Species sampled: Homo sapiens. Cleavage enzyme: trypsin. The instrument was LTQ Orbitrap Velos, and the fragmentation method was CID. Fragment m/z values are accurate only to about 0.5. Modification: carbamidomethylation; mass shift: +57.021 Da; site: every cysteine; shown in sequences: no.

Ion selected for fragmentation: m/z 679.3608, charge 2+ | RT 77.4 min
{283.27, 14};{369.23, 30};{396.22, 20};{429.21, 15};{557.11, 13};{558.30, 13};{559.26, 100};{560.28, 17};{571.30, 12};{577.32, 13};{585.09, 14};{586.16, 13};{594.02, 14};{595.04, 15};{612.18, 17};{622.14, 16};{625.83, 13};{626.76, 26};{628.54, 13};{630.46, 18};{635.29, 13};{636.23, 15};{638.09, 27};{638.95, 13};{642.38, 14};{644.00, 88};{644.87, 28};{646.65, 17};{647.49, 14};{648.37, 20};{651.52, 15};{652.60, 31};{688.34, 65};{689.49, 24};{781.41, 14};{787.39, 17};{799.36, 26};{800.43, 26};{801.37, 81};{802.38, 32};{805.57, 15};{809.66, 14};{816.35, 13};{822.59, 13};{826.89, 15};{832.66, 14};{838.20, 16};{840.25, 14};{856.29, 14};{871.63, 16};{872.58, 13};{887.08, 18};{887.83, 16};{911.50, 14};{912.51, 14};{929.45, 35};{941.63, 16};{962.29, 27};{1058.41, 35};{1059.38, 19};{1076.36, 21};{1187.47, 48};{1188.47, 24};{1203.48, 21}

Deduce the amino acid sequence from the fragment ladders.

The 2+ precursor at m/z 679.3608 corresponds to a neutral mass of 1356.707 Da.

y series, read from the C-terminus, starting from water plus a proton (19.018):
y ion 396.22: +377.20 = an unread stretch
y ion 559.26: +163.04 = Y
y ion 688.34: +129.08 = E
y ion 801.37: +113.03 = L/I
y ion 929.45: +128.08 = K/Q
y ion 1058.41: +128.96 = E
y ion 1187.47: +129.06 = E
Subtracting the last y ion from MH+: 170.24 = maybe A + V, or G + L/I; order not shown

The b ladder begins at 1.007 (a proton) and is read from the N-terminus:
b ion 429.21: +428.20 = an unread stretch
b ion 557.11: +127.90 = K/Q
b ion 799.36: +242.25 = maybe E + L/I, or K/Q + N; order not shown
b ion 962.29: +162.93 = Y
b ion 1203.48: +241.19 = maybe K/Q + L/I; order not shown
Delta (MH+ - H2O - last b): 136.22 = an unread stretch

That gives [170.24 Da]EE(K/Q)LEY[241.19 Da][136.22 Da]; these steps do not settle the rest. I and L are not distinguished.

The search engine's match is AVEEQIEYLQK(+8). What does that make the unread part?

170.24: AV, 170.106 by calculation
241.19: LQ, 241.143 by calculation
136.22: K(+8), 136.109 by calculation
Whole peptide: calculated 1356.702 Da, measured 1356.707.

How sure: near certain
Peak identities: 396.22 (y3), 429.21 (b4), 557.11 (b5), 559.26 (y4), 560.28 (y4 isotope), 644.00 (y10 2+), 688.34 (y5), 689.49 (y5 isotope), 799.36 (b7), 801.37 (y6), 802.38 (y6 isotope), 929.45 (y7), 962.29 (b8), 1058.41 (y8), 1059.38 (y8 isotope), 1187.47 (y9), 1188.47 (y9 isotope), 1203.48 (b10)